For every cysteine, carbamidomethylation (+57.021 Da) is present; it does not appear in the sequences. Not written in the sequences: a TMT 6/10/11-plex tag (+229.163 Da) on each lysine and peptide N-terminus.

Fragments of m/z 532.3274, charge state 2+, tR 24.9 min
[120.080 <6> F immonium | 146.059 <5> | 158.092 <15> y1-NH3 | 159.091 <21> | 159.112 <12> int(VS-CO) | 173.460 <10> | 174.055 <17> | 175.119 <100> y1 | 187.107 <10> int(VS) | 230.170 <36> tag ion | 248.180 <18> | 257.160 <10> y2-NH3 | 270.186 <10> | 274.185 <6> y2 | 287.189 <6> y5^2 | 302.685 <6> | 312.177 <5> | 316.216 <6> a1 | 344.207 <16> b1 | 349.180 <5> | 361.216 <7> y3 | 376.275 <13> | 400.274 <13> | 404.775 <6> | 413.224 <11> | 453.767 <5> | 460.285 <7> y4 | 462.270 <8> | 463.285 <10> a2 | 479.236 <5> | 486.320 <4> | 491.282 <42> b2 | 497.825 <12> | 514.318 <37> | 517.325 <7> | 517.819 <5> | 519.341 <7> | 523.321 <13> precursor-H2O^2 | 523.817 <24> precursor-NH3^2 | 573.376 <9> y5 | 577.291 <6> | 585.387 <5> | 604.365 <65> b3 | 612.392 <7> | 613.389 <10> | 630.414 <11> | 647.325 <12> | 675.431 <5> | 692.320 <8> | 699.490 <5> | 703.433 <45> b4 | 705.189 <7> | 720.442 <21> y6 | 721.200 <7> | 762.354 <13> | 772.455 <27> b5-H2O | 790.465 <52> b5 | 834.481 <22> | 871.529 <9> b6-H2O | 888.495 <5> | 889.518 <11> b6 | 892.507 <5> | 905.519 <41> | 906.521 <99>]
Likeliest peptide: NFLVSVR (99%)
Formula: C46[13C]4H83N12[15N]O12
Calculated mass: 1062.6389 Da
Mass error: +1.3 ppm
Backbone bonds with an ion: 6 of 6
Measured neutral mass: 1062.640 Da
Order taken from the database: none

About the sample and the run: Organism of origin: Arabidopsis thaliana. Conditions of this sample: material: seedling. Proteins were cut into peptides with trypsin. Fragmentation: HCD; instrument: Q Exactive.